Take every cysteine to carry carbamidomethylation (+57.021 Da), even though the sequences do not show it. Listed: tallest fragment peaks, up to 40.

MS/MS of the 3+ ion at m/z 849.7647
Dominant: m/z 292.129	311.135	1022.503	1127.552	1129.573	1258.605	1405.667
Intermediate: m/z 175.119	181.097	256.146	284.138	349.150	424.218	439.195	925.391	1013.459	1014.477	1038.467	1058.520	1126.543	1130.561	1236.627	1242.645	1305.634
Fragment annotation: 1058.520 [y(10)+], 1129.573 [y(11)+], 1242.645 [y(12)+], 311.135 [b(3)+], 424.218 [b(4)+], 1022.503 [b(9)+], 1305.634 [b(11)+], 181.097 [y(3)-H2O++], 256.146 [int(PW-CO)], 284.138 [int(PW)]
Peptide matches:
* (-17.03)-QQAIYAHLNPWIADGSIHAVTMK 90%
PTMs: cyclisation to pyroglutamate on the N-terminus; Elemental formula: C116H175N31O32S; Calculated monoisotopic mass: 2546.2740 Da; Precursor error: -0.7 ppm; Intensity explained: 43%; Backbone bonds with an ion: 6 of 22; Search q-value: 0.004; Observed mass: 2546.272 Da; Residues the ladder does not order: Q1-A3, Y5-N9, P10-W11, D14-K23

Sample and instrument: Organism of origin: Pseudomonas putida KT2440. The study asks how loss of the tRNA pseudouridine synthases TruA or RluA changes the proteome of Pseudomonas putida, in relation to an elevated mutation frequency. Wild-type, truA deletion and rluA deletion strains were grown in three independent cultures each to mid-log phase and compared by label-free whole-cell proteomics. Sample details: strain: PaW85 (KT2440 isogenic); material: whole cells; genotype: rluA deletion; medium: M9 glucose + casamino acids; time: mid-log phase. Peptides were produced with trypsin as the protease. The peptides were measured on LTQ Orbitrap XL.